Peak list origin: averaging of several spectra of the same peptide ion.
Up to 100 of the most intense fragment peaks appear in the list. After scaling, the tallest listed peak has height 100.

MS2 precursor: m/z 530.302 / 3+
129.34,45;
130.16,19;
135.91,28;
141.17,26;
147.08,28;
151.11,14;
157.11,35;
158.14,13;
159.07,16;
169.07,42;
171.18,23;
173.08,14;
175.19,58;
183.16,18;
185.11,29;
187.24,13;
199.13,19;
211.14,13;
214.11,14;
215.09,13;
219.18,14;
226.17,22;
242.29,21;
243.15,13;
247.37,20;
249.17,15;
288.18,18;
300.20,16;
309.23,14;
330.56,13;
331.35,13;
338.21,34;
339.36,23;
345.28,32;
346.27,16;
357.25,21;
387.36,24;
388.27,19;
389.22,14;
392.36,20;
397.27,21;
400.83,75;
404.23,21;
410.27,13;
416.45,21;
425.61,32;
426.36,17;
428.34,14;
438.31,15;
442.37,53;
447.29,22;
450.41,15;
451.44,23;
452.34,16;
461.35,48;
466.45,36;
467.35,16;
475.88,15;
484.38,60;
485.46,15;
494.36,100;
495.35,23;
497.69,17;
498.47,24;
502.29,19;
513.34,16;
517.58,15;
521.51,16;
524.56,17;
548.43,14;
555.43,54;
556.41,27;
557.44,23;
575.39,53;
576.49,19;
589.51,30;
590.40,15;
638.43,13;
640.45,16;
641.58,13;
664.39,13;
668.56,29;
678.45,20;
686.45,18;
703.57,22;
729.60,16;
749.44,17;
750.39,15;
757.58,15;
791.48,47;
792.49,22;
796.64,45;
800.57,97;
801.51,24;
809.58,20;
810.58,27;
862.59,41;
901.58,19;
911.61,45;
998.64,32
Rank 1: RSLHPSDGALAPIVR
Match probability: 99%
Mods: none | Formula: C69H117N23O20 | Explained intensity: 28% | Backbone bonds with an ion: 11 of 14
Fragment assignments: b4 at 494.36; y4 at 484.38; y1 at 175.19; y5 at 555.43; b9^2 at 461.35; y8 at 796.64; y9 at 911.61; y1-18 at 157.11; b8^2 at 425.61; y10 at 998.64; y6 at 668.56; y3 at 387.36; b4 M+1 at 495.35; b2-18 at 226.17; b7^2 at 397.27; b3 at 357.25; b6 at 678.45; y4 M+1 at 485.46; y11^2 at 548.43

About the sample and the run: Sample source (organism): Zea mays. Tandem mass spectra were obtained by HCD. Low-resolution MS/MS; allow 0.5 m/z on fragment masses.